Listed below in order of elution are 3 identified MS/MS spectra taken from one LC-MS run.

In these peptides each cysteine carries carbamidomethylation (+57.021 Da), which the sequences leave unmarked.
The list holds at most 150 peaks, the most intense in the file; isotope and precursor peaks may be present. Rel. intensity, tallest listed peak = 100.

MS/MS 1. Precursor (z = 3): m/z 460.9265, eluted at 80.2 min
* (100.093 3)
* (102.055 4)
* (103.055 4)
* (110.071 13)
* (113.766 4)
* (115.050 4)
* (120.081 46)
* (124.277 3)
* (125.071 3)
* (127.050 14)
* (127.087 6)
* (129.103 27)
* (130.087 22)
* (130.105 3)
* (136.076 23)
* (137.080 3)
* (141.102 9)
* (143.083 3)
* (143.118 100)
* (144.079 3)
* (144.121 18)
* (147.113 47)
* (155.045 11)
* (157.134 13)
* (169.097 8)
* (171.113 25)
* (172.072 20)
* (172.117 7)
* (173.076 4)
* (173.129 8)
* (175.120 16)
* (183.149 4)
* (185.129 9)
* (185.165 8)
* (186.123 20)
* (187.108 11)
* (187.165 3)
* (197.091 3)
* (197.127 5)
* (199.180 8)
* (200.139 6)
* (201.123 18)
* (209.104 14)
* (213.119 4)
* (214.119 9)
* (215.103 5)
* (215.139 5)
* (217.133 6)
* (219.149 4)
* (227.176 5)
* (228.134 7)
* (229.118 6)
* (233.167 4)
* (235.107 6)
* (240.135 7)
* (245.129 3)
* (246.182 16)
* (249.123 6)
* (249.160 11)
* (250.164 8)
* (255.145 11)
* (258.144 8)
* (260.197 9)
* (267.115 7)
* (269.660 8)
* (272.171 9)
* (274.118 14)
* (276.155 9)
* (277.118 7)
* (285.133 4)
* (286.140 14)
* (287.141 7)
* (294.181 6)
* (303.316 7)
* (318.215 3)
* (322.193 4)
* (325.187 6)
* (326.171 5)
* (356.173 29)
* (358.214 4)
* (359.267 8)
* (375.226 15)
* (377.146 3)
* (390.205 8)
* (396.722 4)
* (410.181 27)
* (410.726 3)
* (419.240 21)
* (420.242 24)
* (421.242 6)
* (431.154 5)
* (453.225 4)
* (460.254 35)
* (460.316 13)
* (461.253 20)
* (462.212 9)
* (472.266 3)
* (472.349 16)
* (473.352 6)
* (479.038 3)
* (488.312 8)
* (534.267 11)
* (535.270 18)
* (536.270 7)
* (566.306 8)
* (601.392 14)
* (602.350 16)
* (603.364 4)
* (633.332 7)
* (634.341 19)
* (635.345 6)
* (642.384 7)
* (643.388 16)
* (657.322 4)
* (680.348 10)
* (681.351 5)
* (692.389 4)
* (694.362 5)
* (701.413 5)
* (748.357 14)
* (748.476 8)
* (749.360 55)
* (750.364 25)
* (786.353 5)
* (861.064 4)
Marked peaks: 147.113 y1 +K; 276.155 y2 +E; 375.226 y3 +V; 488.312 y4 +I; 602.350 y5 +N; 701.413 y6 +V; 209.104 b2 +AH; 356.173 b3 +F; 453.225 b4 +P; 566.306 b5 +I; 680.348 b6 +N; 129.103 y1-H2O; 130.087 y1-NH3; 258.144 y2-H2O; 325.187 internal-PIN; 358.214 internal-FPI; 102.055 immonium E; 110.071 immonium H; 120.081 immonium F; 130.105 y1-H2O+i; 681.351 b6+i
Putative IDs:
1. AHFPINVNIVEK | very high

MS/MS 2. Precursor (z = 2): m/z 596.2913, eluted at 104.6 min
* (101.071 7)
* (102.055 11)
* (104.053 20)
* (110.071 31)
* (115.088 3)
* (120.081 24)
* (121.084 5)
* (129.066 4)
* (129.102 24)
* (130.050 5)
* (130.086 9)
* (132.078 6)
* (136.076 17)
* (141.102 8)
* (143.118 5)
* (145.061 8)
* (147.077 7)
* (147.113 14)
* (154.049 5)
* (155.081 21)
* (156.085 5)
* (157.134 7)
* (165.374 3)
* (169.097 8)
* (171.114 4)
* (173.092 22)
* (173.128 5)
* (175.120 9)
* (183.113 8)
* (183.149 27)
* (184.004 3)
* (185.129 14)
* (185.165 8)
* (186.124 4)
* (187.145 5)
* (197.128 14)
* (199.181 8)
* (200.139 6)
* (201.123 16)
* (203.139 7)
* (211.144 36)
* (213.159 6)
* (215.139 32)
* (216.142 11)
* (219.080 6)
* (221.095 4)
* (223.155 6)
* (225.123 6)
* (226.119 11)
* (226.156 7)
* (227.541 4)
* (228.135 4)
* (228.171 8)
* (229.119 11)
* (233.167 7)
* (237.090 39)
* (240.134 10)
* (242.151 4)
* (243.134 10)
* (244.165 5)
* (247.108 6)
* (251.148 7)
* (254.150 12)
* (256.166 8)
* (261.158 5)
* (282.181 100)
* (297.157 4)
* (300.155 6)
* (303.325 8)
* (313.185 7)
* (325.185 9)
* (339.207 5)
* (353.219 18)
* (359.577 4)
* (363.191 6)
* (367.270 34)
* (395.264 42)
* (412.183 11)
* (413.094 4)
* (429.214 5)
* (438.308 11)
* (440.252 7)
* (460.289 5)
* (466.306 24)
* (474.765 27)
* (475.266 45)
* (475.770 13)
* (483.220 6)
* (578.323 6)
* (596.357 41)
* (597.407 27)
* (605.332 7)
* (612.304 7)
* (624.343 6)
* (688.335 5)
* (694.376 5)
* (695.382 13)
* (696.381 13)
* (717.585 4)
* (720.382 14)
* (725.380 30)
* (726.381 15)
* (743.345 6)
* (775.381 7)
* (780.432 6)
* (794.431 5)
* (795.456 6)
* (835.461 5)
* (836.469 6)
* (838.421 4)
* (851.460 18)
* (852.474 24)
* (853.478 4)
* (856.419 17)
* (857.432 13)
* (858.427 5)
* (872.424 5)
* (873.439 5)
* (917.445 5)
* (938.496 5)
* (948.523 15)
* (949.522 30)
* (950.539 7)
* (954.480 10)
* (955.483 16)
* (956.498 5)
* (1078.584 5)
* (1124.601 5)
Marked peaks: 237.090 y2 +M[+15.9949]A; 211.144 b2 +LP; 282.181 b3 +A; 353.219 b4 +A; 440.252 b5 +S; 725.380 b8 +LGD; 856.419 b9 +M; 955.483 b10 +V; 173.092 y2-CH4SO; 219.080 y2-H2O; 688.335 y7-CH4SO; 917.445 y10-CH4SO; 838.421 b9-H2O; 183.149 a2; 240.134 internal-PAA; 104.053 immonium M; 726.381 b8+i
Putative IDs:
1. LPAASLGDMVM[+15.9949]A | very high

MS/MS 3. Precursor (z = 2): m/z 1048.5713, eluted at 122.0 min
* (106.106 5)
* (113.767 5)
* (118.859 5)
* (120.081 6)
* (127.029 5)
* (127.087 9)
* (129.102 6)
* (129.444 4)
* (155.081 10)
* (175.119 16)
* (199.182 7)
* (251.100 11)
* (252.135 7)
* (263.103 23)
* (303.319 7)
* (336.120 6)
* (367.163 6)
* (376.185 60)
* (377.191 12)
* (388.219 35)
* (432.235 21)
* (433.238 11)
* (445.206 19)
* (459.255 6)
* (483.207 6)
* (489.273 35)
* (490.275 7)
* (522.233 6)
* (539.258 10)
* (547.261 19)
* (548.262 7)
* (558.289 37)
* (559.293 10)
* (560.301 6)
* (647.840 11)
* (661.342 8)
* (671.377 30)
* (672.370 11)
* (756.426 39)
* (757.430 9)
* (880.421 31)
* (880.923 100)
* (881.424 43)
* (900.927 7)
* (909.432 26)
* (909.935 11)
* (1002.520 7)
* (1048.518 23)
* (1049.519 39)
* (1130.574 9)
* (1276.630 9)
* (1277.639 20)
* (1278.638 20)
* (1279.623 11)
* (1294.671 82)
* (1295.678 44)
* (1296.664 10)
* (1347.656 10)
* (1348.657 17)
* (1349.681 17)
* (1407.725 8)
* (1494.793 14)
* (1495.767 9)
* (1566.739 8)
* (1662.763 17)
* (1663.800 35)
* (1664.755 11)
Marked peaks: 388.219 y4; 459.255 y5 +A; 756.426 y8 +PVT; 1294.671 y13; 647.840 y13²⁺; 1494.793 y15 +SL; 263.103 b2 +DF; 376.185 b3 +I; 489.273 b4 +L; 129.102 y1-H2O; 1277.639 y13-NH3; 671.377 b6-H2O; 539.258 internal-PQNAQ; 120.081 immonium F; 377.191 b3+i; 490.275 b4+i; 757.430 y8+i; 1278.638 y13-NH3+i; 1295.678 y13+i
Putative IDs:
1. DFILISLPQNAQPVTAPGSK | high

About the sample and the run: Protease: trypsin. Dissociation method: HCD.